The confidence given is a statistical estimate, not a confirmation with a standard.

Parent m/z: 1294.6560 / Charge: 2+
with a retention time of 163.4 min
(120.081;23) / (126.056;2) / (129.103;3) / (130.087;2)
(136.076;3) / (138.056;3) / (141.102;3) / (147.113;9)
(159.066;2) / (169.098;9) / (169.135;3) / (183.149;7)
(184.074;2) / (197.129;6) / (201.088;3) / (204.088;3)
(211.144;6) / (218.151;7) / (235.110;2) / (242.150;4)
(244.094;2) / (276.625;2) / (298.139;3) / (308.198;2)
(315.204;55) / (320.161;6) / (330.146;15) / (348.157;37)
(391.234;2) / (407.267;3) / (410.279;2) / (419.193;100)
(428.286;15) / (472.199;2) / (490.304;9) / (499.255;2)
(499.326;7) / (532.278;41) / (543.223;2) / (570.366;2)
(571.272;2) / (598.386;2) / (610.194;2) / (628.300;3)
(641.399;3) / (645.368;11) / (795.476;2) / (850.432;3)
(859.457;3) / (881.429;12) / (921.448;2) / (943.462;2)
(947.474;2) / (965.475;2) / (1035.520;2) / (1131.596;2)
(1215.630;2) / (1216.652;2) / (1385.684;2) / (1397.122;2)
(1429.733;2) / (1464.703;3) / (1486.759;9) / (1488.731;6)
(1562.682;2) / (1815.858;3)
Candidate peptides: {"(ac)-ASFALLQDDVGDVDLQAM(ox)AAALPAK": "90%"}
Modifications: acetylation on the N-terminus and oxidation on M18; Formula: C113H182N28O39S; Calculated monoisotopic mass: 2587.2840 Da; Species: Chlorella vulgaris; Observed mass: 2587.297 Da; Stretches of unproven order: A1-S2, Q7-V10, D12-V13, D14-M18
Identified fragments:
| m/z | ion |
|---|---|
| 120.081 | immonium F |
| 129.103 | y1-H2O |
| 130.087 | y1-NH3 |
| 141.102 | internal PA-CO |
| 147.113 | y1 |
| 169.098 | internal PA |
| 183.149 | internal LP-CO |
| 201.088 | b2 |
| 211.144 | internal LP |
| 218.151 | y2 |
| 235.110 | internal SF |
| 242.150 | internal LQ |
| 244.094 | internal QD |
| 315.204 | y3 |
| 320.161 | a3 |
| 330.146 | b3-H2O |
| 348.157 | b3 |
| 410.279 | y4-H2O |
| 419.193 | b4 |
| 428.286 | y4 |
| 499.326 | y5 |
| 532.278 | b5 |
| 570.366 | y6 |
| 641.399 | y7 |
| 645.368 | b6 |
| 795.476 | y9-CH4SO |
| 1215.630 | y12 |
| 1429.733 | y14 |
| 1486.759 | y15 |

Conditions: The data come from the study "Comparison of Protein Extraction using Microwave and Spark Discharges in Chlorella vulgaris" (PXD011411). The sample material stems from Chlorella vulgaris. Conditions of this sample: material: whole cells; treatment: spark discharge; extract: pellet; time: directly processed. Digestion: trypsin. Instrument: Q Exactive, HCD.